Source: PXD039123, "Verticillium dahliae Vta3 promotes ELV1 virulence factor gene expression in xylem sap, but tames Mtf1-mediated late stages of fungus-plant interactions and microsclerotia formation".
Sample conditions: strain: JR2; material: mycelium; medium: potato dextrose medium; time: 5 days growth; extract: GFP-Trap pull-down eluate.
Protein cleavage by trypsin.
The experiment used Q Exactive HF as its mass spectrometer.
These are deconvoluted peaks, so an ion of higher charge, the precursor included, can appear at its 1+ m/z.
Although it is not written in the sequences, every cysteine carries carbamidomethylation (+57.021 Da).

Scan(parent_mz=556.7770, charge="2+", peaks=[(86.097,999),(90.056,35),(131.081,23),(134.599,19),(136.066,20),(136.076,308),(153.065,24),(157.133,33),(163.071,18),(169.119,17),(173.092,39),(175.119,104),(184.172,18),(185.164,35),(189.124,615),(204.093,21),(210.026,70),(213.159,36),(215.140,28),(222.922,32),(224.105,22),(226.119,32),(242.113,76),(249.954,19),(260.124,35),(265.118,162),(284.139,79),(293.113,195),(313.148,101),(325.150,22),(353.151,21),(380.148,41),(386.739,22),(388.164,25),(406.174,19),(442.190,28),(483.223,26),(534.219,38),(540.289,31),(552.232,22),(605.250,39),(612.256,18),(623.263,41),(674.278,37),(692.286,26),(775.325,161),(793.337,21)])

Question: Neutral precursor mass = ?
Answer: 1111.539 Da = 2 × (m/z − 1.00728).

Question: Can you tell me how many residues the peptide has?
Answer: Its length is 11 residues.

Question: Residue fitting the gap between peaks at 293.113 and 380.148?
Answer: The observed gap, 87.035, agrees with the residue mass of serine (S), 87.032.

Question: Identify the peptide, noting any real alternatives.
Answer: YESATASTIVA [firm]

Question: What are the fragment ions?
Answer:
- imm. L/I, 86.097
- y2, 189.124
- imm. Y, 136.076
- b2, 293.113
- a2, 265.118
- SAT-H2O internal, 242.113
- b6, 623.263
- b3, 380.148
- b6-H2O, 605.250
- AT internal, 173.092
- b5-H2O, 534.219
- IV internal, 213.159
- SAT internal, 260.124
- IV-CO internal, 185.164
- y1, 90.056
- TI internal, 215.140
- b7-H2O, 692.286
- b5, 552.232
- b8-H2O, 793.337

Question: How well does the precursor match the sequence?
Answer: The m/z should be 556.7771 in theory, so the error is -0.2 ppm.

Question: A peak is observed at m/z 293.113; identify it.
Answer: That peak, m/z 293.113, is b2: the first 2 residues (YE), charge 1+.

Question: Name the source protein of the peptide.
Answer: Small ribosomal subunit protein uS15 N-terminal domain-containing protein (BJF96_g7501, A0A2J8EFI2), residues 141 to 151.